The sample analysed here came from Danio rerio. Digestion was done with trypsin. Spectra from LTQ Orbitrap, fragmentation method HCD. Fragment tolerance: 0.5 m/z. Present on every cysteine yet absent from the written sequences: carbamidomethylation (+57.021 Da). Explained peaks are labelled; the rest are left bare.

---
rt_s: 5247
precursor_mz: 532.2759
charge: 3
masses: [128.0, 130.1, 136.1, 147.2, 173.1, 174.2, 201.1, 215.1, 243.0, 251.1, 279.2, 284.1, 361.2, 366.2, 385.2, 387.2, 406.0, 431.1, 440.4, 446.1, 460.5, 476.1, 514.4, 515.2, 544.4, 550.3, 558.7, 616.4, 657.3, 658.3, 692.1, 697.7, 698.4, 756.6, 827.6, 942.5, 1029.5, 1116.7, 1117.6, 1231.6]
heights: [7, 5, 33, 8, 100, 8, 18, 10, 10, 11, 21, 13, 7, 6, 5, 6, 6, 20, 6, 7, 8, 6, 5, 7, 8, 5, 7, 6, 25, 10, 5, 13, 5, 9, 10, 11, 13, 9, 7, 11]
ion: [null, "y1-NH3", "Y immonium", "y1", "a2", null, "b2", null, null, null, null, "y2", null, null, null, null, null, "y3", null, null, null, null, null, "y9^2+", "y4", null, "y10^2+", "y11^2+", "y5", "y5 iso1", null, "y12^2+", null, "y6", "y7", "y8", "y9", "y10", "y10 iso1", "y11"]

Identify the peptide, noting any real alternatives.
SLYDSSDAVLIFHK [secure, 99%]